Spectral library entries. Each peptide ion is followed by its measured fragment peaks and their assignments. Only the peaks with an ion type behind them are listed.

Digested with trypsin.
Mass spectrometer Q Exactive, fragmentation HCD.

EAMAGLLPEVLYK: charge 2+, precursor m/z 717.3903
102.056 = 8 = a1
104.053 = 34 = Imm-M
129.103 = 12 = y1-H2O
136.076 = 23 = Imm-Y
143.118 = 39 = internal-GL-CO
147.113 = 10 = y1
171.113 = 7 = internal-GL
173.092 = 23 = a2
175.090 = 10 = internal-AM-CO
183.077 = 17 = b2-H2O
201.087 = 75 = b2
203.085 = 11 = internal-AM
227.103 = 8 = internal-PE
242.150 = 35 = internal-AGL
260.106 = 9 = internal-MAG
310.177 = 14 = y2
314.117 = 43 = b3-H2O
326.171 = 19 = internal-PEV
332.127 = 27 = b3
355.235 = 13 = internal-AGLL
385.154 = 13 = b4-H2O
423.263 = 13 = y3
439.256 = 17 = internal-LPEV
442.176 = 42 = b5-H2O
522.332 = 10 = y4
573.271 = 8 = b6
602.319 = 7 = internal-PEVLY
748.424 = 100 = y6
861.509 = 55 = y7
974.594 = 16 = y8
1031.613 = 62 = y9
1102.652 = 38 = y10
1233.691 = 8 = y11
Estimated confidence: firm

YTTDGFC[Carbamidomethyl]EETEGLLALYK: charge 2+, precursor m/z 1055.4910
147.113 = 46 = y1
237.123 = 40 = a2
247.108 = 34 = b2-H2O
265.119 = 40 = b2
310.177 = 73 = y2
348.157 = 28 = b3-H2O
423.260 = 51 = y3
494.298 = 60 = y4
607.385 = 41 = y5
777.495 = 50 = y7
923.439 = 32 = y16++
1007.588 = 47 = y9
1136.622 = 55 = y10
1265.662 = 68 = y11
1425.698 = 100 = y12
1572.771 = 35 = y13
1629.789 = 42 = y14
1744.812 = 26 = y15
Estimated confidence: firm

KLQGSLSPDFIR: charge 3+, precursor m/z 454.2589
101.072 = 3 = Imm-Q
120.081 = 12 = Imm-F
157.097 = 4 = internal-SP-CO
175.119 = 25 = y1
183.113 = 4 = internal-SL-H2O
185.092 = 8 = internal-SP
201.124 = 18 = internal-SL
213.087 = 13 = internal-PD
242.186 = 4 = b2
273.119 = 4 = internal-QGS
288.204 = 10 = y2
324.179 = 91 = y5++
349.202 = 5 = b7-NH3++
357.709 = 6 = b7++
360.155 = 3 = internal-PDF
367.695 = 7 = y6++
370.246 = 4 = b3
386.201 = 6 = internal-LQGS
435.272 = 46 = y3
448.255 = 5 = prec-H2O+++
496.288 = 8 = b5-H2O
514.299 = 21 = b5
532.290 = 5 = y4-H2O
537.288 = 9 = b10++
550.299 = 49 = y4
599.391 = 6 = a6
609.371 = 8 = b6-H2O
627.383 = 33 = b6
630.329 = 3 = y5-NH3
647.351 = 100 = y5
696.405 = 6 = b7-H2O
714.415 = 14 = b7
734.383 = 13 = y6
Estimated confidence: firm

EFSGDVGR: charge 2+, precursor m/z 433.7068
72.082 = 57 = Imm-V
84.045 = 16 = Imm-E-H2O
102.055 = 12 = a1
120.081 = 49 = Imm-F
158.093 = 9 = y1-NH3
175.119 = 20 = y1
232.140 = 50 = y2
249.123 = 63 = a2
259.108 = 23 = b2-H2O
260.087 = 21 = internal-SGD
277.119 = 8 = b2
295.648 = 16 = y6++
331.209 = 69 = y3
346.140 = 13 = b3-H2O
446.236 = 34 = y4
503.257 = 59 = y5
572.279 = 6 = y6-H2O
590.289 = 100 = y6
Estimated confidence: good

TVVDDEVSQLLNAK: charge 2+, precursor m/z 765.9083
129.103 = 27 = y1-H2O
147.113 = 17 = y1
173.129 = 100 = a2
200.139 = 10 = y2-H2O
201.124 = 81 = b2
332.193 = 23 = y3
445.277 = 17 = y4
459.171 = 12 = internal-VDDE
558.362 = 10 = y5
773.456 = 41 = y7
872.525 = 21 = y8
1116.590 = 17 = y10
1231.618 = 34 = y11
1330.688 = 38 = y12
Estimated confidence: firm